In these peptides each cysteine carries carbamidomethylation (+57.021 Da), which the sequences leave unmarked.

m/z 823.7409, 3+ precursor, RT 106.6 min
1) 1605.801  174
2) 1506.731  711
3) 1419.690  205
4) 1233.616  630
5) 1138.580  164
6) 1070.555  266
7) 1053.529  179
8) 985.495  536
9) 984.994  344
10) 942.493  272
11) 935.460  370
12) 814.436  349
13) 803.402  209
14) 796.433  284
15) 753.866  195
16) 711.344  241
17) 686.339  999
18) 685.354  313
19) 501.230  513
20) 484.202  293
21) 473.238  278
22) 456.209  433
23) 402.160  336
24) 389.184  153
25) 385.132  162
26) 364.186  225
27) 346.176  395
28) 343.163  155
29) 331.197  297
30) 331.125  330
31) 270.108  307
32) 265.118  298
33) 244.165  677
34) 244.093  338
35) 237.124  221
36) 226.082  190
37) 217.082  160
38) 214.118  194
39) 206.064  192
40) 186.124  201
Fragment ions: [(244.165, "y2 +PK"), (331.197, "y3 +S"), (686.339, "y6 +PEQ[Deamidated]"), (814.436, "y7 +K"), (942.493, "y8 +Q"), (1070.555, "y9 +Q"), (1233.616, "y10 +Y"), (1419.690, "y11 +W"), (1506.731, "y12 +S"), (753.866, "y12(2+)"), (1605.801, "y13 +V"), (803.402, "y13(2+)"), (935.460, "y15(2+) +TY"), (984.994, "y16(2+) +V"), (402.160, "b4"), (501.230, "b5 +V"), (796.433, "y7-18"), (1053.529, "y9-17"), (270.108, "b3-18"), (385.132, "b4-17"), (484.202, "b5-17"), (473.238, "a5"), (186.124, "int NV-28"), (214.118, "int NV"), (217.082, "int SE"), (226.082, "int EN-18"), (237.124, "int TY-28"), (244.093, "int EN"), (265.118, "int TY"), (331.125, "int SEN"), (343.163, "int ENV"), (346.176, "int VTY-18"), (364.186, "int VTY"), (985.495, "y16(2+) M+1")]
Call: ASENVVTYVSWYQQKPEQ[Deamidated]SPK (confidence 0.95)
Formula: C111H165N27O37
Monoisotopic mass: 2468.1860 Da
Intensity explained: 88%
Bond coverage: 13 of 20
From protein: Ig kappa chain V-V region MOPC 21 (P01634)
Measured neutral mass: 2468.201 Da

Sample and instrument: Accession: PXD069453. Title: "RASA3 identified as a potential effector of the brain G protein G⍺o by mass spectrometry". Sample source (organism): Mus musculus. The sample: material: whole brain lysate immunoprecipitate; treatment: control IgG IP; extract: gel plug in-gel tryptic digest. The digest was prepared with trypsin. The peptides were measured on Q Exactive Plus.